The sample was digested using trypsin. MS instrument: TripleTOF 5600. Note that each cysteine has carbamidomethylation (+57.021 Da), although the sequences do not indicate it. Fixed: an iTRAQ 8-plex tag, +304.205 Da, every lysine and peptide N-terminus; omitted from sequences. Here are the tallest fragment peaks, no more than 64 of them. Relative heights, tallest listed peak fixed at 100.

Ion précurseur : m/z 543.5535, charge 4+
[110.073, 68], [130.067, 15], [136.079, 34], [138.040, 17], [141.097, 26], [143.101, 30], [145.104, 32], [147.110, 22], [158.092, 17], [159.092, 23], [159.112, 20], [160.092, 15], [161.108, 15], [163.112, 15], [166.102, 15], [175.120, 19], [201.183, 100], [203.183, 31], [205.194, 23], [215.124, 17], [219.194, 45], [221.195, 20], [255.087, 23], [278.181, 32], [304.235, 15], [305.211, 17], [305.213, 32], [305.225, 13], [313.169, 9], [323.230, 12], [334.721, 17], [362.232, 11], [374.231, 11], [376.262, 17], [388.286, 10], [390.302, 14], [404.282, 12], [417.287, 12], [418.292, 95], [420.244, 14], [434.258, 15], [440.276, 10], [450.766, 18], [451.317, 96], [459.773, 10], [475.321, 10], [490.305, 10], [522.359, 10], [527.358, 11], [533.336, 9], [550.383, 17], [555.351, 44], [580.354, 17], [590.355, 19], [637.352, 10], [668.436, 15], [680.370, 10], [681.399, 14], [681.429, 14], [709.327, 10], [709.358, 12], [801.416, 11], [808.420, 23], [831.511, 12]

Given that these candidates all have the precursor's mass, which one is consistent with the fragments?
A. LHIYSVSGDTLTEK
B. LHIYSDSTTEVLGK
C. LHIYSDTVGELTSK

A - LHIYSVSGDTLTEK.

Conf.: 0.99
Explained peaks: Imm-H (110.07); b(2)^2 (278.18); whole tag (305.21); b(3)^2 (334.72); a(1) (390.30); b(1) (418.29); b(5)-18^2 (450.77); y(1) (451.32); b(5)^2 (459.77); a(2) (527.36); b(2) (555.35); y(2) (580.35); b(3) (668.44); b(10)-18^2 (680.37); y(3) (681.40); b(4) (831.51)